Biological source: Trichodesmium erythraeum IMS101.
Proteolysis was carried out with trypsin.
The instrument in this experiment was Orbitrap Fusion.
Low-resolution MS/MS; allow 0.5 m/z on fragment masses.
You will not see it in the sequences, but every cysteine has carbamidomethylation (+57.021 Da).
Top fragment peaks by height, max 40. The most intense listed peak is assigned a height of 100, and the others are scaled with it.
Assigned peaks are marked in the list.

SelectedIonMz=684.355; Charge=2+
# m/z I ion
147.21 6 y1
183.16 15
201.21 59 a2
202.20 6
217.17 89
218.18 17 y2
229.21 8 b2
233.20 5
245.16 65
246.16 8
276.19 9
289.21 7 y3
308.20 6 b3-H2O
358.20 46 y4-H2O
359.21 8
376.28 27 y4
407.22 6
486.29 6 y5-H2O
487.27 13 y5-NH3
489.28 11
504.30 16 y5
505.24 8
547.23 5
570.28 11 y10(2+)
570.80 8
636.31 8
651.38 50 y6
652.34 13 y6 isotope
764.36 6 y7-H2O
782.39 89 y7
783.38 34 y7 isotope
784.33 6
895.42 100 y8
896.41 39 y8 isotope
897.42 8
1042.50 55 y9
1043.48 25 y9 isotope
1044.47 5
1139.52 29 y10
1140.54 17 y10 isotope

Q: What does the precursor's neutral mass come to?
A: 1366.695 Da = 2 × (m/z − 1.00728).

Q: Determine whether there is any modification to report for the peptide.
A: Negative.

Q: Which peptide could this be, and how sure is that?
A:
  EVPFLMFQSAAK 99%

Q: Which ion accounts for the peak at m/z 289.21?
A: The signal at m/z 289.21 corresponds to y3, namely the last 3 residues (AAK), charge 1+.

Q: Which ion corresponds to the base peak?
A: The ion y8 gives the peak at m/z 895.42; it corresponds to the last 8 residues (LMFQSAAK), charge 1+.